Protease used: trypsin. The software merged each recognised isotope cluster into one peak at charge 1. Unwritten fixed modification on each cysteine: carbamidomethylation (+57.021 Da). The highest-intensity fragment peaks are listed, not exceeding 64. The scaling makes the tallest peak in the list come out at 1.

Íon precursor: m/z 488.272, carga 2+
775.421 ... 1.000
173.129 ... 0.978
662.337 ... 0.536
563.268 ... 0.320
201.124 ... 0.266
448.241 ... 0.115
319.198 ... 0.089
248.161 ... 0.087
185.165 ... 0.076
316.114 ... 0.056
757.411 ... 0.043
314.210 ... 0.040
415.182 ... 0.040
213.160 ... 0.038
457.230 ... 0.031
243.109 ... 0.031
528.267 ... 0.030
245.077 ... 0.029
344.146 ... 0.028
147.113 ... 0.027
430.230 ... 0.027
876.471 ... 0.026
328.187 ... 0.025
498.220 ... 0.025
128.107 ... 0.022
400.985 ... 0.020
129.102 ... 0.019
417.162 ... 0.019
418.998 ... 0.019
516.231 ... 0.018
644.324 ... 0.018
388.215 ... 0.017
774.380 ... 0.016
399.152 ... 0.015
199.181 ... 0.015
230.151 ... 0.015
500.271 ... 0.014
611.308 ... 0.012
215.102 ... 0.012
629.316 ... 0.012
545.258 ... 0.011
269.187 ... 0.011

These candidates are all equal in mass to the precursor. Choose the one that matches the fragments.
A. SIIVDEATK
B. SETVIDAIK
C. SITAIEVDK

A, peptide SIIVDEATK. Matched b and y ions stand at 10 for A, 1 for B and 4 for C.

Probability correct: 0.99
Peak identities: y(1) = 147.113, y(2) = 248.161, y(3) = 319.198, y(4) = 448.241, y(5) = 563.268, y(6) = 662.337, y(7) = 775.421, y(7)++ = 388.215, b(2) = 201.124, b(3) = 314.210, y(1)-H2O = 129.102, y(2)-H2O = 230.151, y(4)-H2O = 430.230, y(5)-H2O = 545.258, y(6)-H2O = 644.324, y(7)-H2O = 757.411, a(2) = 173.129, int. IV-CO = 185.165, int. IV = 213.160, int. VD = 215.102, int. DE = 245.077, int. DEA = 316.114, int. IVD = 328.187, int. VDE = 344.146, int. VDEA = 415.182, int. DEAT = 417.162, int. IVDE = 457.230